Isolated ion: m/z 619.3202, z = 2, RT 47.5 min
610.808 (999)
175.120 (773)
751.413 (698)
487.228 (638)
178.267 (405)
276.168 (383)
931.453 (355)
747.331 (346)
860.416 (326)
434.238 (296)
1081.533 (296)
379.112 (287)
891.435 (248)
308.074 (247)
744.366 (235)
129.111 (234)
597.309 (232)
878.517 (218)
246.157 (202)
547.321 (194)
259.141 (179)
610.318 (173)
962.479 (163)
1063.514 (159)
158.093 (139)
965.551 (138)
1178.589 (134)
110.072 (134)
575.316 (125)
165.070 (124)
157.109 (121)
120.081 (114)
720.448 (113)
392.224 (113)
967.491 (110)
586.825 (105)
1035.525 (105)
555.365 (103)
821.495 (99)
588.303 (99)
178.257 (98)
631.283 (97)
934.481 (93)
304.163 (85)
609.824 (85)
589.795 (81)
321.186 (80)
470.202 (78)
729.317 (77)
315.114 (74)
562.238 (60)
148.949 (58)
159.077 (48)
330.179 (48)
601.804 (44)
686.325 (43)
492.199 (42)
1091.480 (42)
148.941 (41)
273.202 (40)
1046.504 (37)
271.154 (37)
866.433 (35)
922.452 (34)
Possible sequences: {"RNTDSGLFATR": "99%"}
PTMs: none
Monoisotopic mass: 1236.6211 Da
Intensity explained: 51%
Backbone bonds with an ion: 9 of 10
Peaks accounted for:
- 120.081: immonium F
- 157.109: y1-H2O
- 158.093: y1-NH3
- 175.120: y1
- 259.141: y2-NH3
- 271.154: b2
- 276.168: y2
- 330.179: y3-NH3
- 470.202: b4-NH3
- 487.228: b4
- 610.318: precursor-H2O(2+)
- 610.808: precursor-NH3(2+)
- 631.283: b6
- 744.366: b7
- 751.413: y7
- 866.433: y8
- 891.435: b8
- 934.481: a9
- 962.479: b9
- 967.491: y9
- 1035.525: a10
- 1046.504: b10-NH3
- 1063.514: b10
- 1081.533: y10

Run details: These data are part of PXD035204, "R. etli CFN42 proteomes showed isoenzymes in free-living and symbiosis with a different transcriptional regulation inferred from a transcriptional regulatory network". The sample under study is from Rhizobium etli CFN 42. The sample: strain: CFN42; material: bacteroids from root nodules; setting: symbiosis with Phaseolus vulgaris; time: 18 days post-inoculation. Enzymatic digestion was performed using trypsin. Fragmentation: HCD; instrument: LTQ.